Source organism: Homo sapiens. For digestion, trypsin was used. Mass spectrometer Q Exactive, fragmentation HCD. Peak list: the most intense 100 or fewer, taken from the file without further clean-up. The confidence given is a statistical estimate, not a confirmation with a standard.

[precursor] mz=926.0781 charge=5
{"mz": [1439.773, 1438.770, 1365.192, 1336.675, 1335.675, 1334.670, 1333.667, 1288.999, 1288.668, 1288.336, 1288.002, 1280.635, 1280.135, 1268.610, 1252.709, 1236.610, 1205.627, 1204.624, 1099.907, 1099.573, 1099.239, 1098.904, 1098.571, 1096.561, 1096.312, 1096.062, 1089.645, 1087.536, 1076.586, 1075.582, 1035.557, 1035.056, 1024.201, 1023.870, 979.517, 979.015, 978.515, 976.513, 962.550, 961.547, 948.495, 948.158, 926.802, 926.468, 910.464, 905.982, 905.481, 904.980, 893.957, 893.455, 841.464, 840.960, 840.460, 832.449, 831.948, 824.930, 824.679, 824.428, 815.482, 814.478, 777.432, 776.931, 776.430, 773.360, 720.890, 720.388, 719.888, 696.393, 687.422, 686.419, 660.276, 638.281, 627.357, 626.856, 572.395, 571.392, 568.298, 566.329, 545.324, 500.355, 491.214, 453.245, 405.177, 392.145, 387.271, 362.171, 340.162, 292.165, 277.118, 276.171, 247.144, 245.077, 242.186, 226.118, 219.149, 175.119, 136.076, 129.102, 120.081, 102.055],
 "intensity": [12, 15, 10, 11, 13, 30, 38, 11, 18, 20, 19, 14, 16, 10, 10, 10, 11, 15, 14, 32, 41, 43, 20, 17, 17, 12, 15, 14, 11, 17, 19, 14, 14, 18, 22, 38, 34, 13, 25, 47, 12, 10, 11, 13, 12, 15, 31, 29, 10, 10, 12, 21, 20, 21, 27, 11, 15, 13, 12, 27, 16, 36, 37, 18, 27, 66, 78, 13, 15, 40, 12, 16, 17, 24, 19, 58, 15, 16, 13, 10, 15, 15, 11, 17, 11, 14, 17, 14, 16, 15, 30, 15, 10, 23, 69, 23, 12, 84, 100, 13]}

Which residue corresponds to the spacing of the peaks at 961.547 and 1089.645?
Peak-to-peak difference 128.098; matches lysine (K), residue mass 128.095.

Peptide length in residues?
Peptide length = 38 residues.

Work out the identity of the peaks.
* 102.055 = imm(E)
* 120.081 = imm(F)
* 136.076 = imm(Y)
* 175.119 = y1
* 219.149 = a2
* 226.118 = int(PQ)
* 242.186 = int(IK)
* 245.077 = int(DE)
* 247.144 = b2
* 276.171 = int(FK)
* 277.118 = int(EF)
* 292.165 = int(YK)
* 340.162 = int(PQN)
* 362.171 = b3
* 387.271 = y3
* 392.145 = int(FDE)
* 405.177 = int(FEQ)
* 453.245 = int(PQNL)
* 491.214 = b4
* 500.355 = y4
* 545.324 = y9^2+
* 566.329 = int(PQNLI)
* 568.298 = int(PLVEE)
* 571.392 = y5
* 572.395 = y5 M+1
* 626.856 = y10^2+
* 627.357 = y10^2+ M+1
* 638.281 = b5
* 686.419 = y6
* 687.422 = y6 M+1
* 719.888 = y12^2+
* 720.388 = y12^2+ M+1
* 720.890 = y12^2+ M+2
* 776.430 = y13^2+
* 776.931 = y13^2+ M+1
* 777.432 = y13^2+ M+2
* 814.478 = y7
* 815.482 = y7 M+1
* 831.948 = y14-NH3^2+
* 832.449 = y14-NH3^2+ M+1
* 840.460 = y14^2+
* 840.960 = y14^2+ M+1
* 841.464 = y14^2+ M+2
* 893.455 = b15^2+
* 893.957 = b15^2+ M+1
* 904.980 = y15^2+
* 905.481 = y15^2+ M+1
* 905.982 = y15^2+ M+2
* 961.547 = y8
* 962.550 = y8 M+1
* 976.513 = b8
* 978.515 = y16^2+
* 979.015 = y16^2+ M+1
* 979.517 = y16^2+ M+2
* 1035.056 = y17^2+
* 1035.557 = y17^2+ M+1
* 1075.582 = b9
* 1076.586 = b9 M+1
* 1089.645 = y9
* 1098.571 = y27^3+
* 1098.904 = y27^3+ M+1
* 1099.239 = y27^3+ M+2
* 1099.573 = y27^3+ M+3
* 1204.624 = b10
* 1205.627 = b10 M+1
* 1236.610 = y20^2+
* 1252.709 = y10
* 1333.667 = b11
* 1334.670 = b11 M+1
* 1335.675 = b11 M+2
* 1336.675 = b11 M+3
* 1438.770 = y12
* 1439.773 = y12 M+1

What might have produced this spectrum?
#1 VFDEFKPLVEEPQNLIKQNC[Carbamidomethyl]ELFEQLGEYKFQN[Deamidated]ALLVR - 0.99